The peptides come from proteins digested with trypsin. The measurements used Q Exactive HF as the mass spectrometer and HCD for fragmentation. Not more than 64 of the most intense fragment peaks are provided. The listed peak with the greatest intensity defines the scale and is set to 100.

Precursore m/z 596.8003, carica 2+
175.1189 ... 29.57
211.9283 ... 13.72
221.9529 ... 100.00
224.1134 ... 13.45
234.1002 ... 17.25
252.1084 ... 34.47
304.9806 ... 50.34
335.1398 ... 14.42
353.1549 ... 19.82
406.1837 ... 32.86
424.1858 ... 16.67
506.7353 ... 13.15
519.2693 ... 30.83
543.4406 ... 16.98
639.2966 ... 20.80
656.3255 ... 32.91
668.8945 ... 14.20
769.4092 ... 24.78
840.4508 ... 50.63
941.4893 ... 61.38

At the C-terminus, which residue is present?
Arginine (R)

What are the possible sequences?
{"GGHTALHLAC[Carbamidomethyl]R": "secure"}

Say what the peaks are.
y8 941.4893, y7 840.4508, b3 252.1084, y5 656.3255, y3 406.1837, y4 519.2693, y1 175.1189, y6 769.4092, y5-NH3 639.2966, b4 353.1549, b3-H2O 234.1002, b5 424.1858, b4-H2O 335.1398, a3 224.1134